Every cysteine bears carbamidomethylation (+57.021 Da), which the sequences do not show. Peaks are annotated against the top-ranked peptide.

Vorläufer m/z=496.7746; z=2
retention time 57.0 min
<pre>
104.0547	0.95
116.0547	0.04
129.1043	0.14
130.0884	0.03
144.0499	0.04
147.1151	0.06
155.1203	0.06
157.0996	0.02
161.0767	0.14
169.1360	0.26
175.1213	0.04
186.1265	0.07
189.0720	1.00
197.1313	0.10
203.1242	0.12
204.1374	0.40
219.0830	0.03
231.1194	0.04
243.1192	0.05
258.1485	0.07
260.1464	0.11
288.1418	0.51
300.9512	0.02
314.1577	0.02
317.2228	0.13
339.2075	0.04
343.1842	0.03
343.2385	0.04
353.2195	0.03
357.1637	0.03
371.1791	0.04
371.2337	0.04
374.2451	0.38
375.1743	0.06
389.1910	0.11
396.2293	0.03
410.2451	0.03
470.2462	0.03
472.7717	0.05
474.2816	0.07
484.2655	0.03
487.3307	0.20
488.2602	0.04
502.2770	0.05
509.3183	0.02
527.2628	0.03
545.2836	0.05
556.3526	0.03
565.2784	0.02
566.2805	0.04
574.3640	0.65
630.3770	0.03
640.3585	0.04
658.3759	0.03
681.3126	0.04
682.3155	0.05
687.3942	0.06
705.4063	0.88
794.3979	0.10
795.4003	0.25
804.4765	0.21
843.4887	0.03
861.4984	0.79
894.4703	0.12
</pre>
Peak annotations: 104.0547 M immonium; 129.1043 y1-H2O; 130.0884 y1-NH3; 147.1151 y1; 157.0996 int GV; 161.0767 a2; 186.1265 y2-H2O; 189.0720 b2; 203.1242 int VM-CO; 204.1374 y2; 219.0830 int MS; 231.1194 int VM; 258.1485 int SLG; 260.1464 a3; 288.1418 b3; 317.2228 y3; 371.2337 int SLGI; 374.2451 y4; 375.1743 int GVMS; 389.1910 int MSLG; 487.3307 y5; 488.2602 precursor-NH3(2+); 556.3526 y6-H2O; 574.3640 y6; 687.3942 y7-H2O; 705.4063 y7; 804.4765 y8; 843.4887 y9-H2O; 861.4984 y9
Peptide: MGVMSLGIGK (prob. 99%)
Monoisotopic mass: 991.5195 Da
Precursor error: +15.3 ppm
Bond coverage: 9 of 9
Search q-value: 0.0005
Organism: Brochothrix thermosphacta
Measured neutral mass: 991.535 Da
Specificity: one end was not made by the enzyme

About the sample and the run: Conditions of this sample: material: bacterial cells; medium: meat simulation medium; time: exponential growth phase. The proteins were cleaved with trypsin. The peptide ions were fragmented by HCD; the mass spectrometer was Q Exactive HF-X.